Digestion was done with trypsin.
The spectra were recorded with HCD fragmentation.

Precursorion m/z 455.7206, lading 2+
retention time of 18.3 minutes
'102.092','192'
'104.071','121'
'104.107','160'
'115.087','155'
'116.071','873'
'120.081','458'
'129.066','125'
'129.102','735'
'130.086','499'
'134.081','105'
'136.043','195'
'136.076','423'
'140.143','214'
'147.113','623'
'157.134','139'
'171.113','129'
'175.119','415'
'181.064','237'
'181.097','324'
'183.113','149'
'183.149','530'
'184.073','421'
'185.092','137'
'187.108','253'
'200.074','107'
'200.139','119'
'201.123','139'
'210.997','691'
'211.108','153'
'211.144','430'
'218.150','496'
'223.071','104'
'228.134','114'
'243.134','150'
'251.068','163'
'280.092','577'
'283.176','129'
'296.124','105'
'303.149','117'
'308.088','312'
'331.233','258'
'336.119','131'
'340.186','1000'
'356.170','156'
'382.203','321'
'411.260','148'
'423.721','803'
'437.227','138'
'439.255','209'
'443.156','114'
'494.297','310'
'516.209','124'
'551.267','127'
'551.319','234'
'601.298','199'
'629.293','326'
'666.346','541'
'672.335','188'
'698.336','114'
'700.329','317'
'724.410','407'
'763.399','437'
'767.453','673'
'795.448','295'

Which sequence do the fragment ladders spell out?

The precursor's neutral mass is 909.427 Da, given m/z 455.7206 and charge 2+.

For the y series, read from the C-terminus and start from water plus a proton (19.018):
y1 147.113: +128.095 = K
y2 218.150: +71.037 = A
y3 331.233: +113.083 = L/I
y4 494.297: +163.064 = Y
y5 551.319: +57.022 = G
y6 666.346: +115.027 = maybe D
y7 763.399: +97.053 = P
Subtract the last y ion from the whole peptide (MH+): 147.03 = M(+15.99)

Together the steps give M(ox)P{115.027}GYLAK, with each open stretch written as its mass. Any L could be I.

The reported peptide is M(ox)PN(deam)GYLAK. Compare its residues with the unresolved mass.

The gap of 115.027 is N(deam), calculated 115.027.
Its calculated mass is 909.427 Da, and the precursor gives 909.427.

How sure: 0.99
What each peak is: 147.113 is y1, 218.150 is y2, 331.233 is y3, 494.297 is y4, 551.319 is y5, 666.346 is y6, 763.399 is y7, 382.203 is y7 2+, 129.102 is y1-H2O, 130.086 is y1-NH3, 200.139 is y2-H2O, 201.123 is y2-NH3, 181.097 is b2-CH4SO, 296.124 is b3-CH4SO, 516.209 is b5-CH4SO, 629.293 is b6-CH4SO, 700.329 is b7-CH4SO, 423.721 is prec-CH4SO 2+, 336.119 is internal N(deam)GY, 136.076 is imm. Y